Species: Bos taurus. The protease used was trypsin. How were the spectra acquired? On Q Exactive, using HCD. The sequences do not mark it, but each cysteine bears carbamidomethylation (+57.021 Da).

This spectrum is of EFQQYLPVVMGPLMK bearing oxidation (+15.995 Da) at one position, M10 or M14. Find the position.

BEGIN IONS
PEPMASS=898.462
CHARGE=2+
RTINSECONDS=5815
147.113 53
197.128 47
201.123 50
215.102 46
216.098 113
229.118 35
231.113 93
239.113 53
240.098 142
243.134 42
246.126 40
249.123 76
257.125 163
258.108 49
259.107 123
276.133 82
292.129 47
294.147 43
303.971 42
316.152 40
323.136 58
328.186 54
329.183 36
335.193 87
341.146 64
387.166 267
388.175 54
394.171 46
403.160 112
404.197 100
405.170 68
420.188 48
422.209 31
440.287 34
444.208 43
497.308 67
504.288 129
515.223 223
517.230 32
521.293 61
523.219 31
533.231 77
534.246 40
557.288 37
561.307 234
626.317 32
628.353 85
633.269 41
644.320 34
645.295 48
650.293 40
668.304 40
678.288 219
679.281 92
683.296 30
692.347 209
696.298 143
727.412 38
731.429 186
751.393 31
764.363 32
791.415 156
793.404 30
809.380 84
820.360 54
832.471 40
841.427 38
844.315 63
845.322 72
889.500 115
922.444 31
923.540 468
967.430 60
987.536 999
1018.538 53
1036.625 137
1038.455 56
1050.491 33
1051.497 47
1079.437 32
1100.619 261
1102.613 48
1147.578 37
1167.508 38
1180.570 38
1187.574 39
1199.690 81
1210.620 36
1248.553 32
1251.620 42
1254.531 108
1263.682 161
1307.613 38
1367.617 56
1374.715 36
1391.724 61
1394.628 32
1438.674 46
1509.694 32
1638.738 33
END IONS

Ion evidence (y2 at 294.147, y4 at 504.288 and y5 at 561.307) fits M14, not M10. The residue carrying it is M14: EFQQYLPVVMGPLM[Oxidation]K.

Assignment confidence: confident
Peaks accounted for:
147.11 y1
197.13 internal PV
249.12 a2
257.13 internal QQ
259.11 b2-H2O
276.13 internal FQ
292.13 internal QY
294.15 y2
387.17 b3-H2O
420.19 internal QQY
440.29 y4-CH4SO
497.31 y5-CH4SO
504.29 y4
515.22 b4-H2O
533.23 b4
561.31 y5
668.30 a5
678.29 b5-H2O
692.35 y6
696.30 b5
727.41 y7-CH4SO
791.42 y7
809.38 b6
923.54 y9-CH4SO
987.54 y9
1036.63 y10-CH4SO
1100.62 y10
1199.69 y11-CH4SO
1263.68 y11
1374.72 y12-NH3
1391.72 y12